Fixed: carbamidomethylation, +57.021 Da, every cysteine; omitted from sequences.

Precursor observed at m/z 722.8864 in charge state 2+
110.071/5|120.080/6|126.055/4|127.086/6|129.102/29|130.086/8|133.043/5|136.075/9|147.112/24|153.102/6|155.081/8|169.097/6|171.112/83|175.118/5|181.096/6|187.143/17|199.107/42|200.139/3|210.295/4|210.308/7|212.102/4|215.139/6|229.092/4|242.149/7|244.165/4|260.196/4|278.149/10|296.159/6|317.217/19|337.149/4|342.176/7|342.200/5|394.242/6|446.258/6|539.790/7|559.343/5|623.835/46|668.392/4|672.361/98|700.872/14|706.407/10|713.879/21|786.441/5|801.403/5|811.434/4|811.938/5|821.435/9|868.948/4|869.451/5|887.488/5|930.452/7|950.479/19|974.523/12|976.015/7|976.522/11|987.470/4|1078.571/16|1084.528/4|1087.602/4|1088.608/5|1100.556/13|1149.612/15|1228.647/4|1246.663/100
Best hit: TPPAKEDFLEGLK - secure, 99%
Molecular formula: C66H105N15O21
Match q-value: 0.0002
From protein: Myosin-2 essential light chain-like (LOC116306524, A0A6P8J4P7)
Position in protein: 77-89
Identified fragments: y11 = 1246.663 | y12(2+) = 672.361 | a2 = 171.112 | y11(2+) = 623.835 | b2 = 199.107 | y1-H2O = 129.102 | y1 = 147.112 | parent-H2O(2+) = 713.879 | y8 = 950.479 | y3 = 317.217 | y9 = 1078.571 | y10 = 1149.612 | y6 = 706.407 | b3-H2O = 278.149 | y7 = 821.435 | y1-NH3 = 130.086 | y9(2+) = 539.790 | y4 = 446.258 | b2-H2O = 181.096 | b3 = 296.159 | imm F = 120.080 | int. PA = 169.097 | int. PPAK = 394.242 | y5 = 559.343 | y2 = 260.196 | y11-H2O = 1228.647 | int. AK = 200.139

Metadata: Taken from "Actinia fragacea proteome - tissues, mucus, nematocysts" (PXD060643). Taxon: Actinia fragacea. Experimental condition: extract: SDT buffer protein extract, trypsin digest. Cleaved with trypsin. Spectrometer: Q Exactive HF.